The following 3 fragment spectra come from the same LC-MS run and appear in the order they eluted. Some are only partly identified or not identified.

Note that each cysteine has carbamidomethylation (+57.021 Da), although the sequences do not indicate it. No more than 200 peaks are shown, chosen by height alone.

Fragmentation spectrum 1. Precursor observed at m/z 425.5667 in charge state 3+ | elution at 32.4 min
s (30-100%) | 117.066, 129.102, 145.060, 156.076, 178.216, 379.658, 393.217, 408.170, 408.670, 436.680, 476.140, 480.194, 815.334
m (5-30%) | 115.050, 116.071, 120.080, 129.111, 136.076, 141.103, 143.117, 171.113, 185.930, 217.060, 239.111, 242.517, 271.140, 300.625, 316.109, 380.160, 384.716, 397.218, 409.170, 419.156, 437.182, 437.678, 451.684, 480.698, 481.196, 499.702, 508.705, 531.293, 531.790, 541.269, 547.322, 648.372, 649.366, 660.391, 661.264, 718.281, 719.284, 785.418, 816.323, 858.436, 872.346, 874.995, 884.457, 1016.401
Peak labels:
115.050  b2
129.102  y1-H2O
136.076  immonium Y
393.217  y6^2
531.293  y8^2
547.322  y4
648.372  y5
785.418  y6
Candidates, best first: {"GGVYLHTSAK(gg)K": "85%"}

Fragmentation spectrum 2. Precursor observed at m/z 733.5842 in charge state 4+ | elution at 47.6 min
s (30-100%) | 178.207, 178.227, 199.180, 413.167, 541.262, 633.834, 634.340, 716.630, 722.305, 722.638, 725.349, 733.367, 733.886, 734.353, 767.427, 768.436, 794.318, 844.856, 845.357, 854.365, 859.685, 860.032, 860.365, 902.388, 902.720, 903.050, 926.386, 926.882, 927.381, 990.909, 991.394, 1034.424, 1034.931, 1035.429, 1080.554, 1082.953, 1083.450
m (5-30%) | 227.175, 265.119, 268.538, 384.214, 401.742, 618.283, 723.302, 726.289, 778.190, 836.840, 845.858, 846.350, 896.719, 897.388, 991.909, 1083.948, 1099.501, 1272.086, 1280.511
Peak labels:
199.180  a2
227.175  b2
265.119  YT internal
384.214  b7^2
413.167  PGEE internal
541.262  y8-H2O^2
618.283  y4
722.305  y17^3
722.638  y17^3 iso1
767.427  b7
768.436  b7 iso1
794.318  y12^2
844.856  y13^2
845.357  y13^2 iso1
845.858  y13^2 iso2
859.685  y21^3
902.388  y22^3
902.720  y22^3 iso1
903.050  y22^3 iso2
926.386  y14^2
926.882  y14^2 iso1
927.381  y14^2 iso2
990.909  y15^2
1034.424  y16^2
1034.931  y16^2 iso1
1035.429  y16^2 iso2
1080.554  b10
1082.953  y17^2
1083.450  y17^2 iso1
1083.948  y17^2 iso2
1099.501  y8
1280.511  y21-NH3^2
Candidates, best first: {"LLKPGEEPSEYTDEEDTKDHNK(gg)QD": "75%", "LLKPGEEPSEYTDEEDTK(gg)DHNKQD": "15%"}
The doubt is over which residue is modified.

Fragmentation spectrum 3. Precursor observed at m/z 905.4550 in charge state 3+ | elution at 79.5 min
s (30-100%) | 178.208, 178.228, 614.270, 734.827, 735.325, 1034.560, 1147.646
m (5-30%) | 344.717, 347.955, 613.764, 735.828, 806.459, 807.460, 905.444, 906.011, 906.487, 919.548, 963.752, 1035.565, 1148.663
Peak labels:
613.764  b11^2
614.270  b11^2 iso1
734.827  b13^2
735.325  b13^2 iso1
735.828  b13^2 iso2
806.459  y5
807.460  y5 iso1
919.548  y6
1034.560  y7
1035.565  y7 iso1
1147.646  y8
Candidates, best first: {"NTHATTHNAYDLEVIDIFK(gg)IER": "90%"}

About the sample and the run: This sample is of Homo sapiens origin. Sample details: strain: HEK293T; material: cells; extract: K-ε-GG ubiquitin remnant peptide enrichment. Proteins were subjected to digestion with trypsin. Note that the data were acquired on Orbitrap Fusion Lumos with HCD fragmentation.